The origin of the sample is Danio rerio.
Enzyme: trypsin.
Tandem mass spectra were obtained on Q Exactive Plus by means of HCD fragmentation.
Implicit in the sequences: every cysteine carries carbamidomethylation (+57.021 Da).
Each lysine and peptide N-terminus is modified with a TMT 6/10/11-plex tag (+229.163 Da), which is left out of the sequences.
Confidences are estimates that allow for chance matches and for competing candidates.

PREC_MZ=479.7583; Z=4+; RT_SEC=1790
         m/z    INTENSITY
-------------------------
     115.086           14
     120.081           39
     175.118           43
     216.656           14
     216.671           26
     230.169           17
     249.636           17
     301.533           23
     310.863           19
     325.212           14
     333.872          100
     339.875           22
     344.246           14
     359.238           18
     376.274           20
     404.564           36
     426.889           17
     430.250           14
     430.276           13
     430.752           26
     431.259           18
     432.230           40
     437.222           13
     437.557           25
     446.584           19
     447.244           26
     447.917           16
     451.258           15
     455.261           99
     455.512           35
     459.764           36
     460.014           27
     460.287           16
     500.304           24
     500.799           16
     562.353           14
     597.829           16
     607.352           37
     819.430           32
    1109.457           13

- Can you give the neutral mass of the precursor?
  Neutral mass = 4 × (m/z − 1.00728) = 1915.004 Da.

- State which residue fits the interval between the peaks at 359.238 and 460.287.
  The gap equals 101.049 and corresponds to threonine (T), which has a residue mass of 101.048.

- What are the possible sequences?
  RPPRPPS(+79.97)PDFTAIR
Posterior probability: 99%

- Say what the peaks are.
  120.081 imm. F | 175.118 y_1 | 230.169 whole tag | 310.863 b_6(3+) | 359.238 y_3 | 437.222 b_9(3+) | 455.261 precursor-H3PO4(4+) | 455.512 precursor-H3PO4(4+) iso1 | 460.287 y_4 | 500.304 b_7-H3PO4(2+) | 607.352 y_5 | 819.430 y_7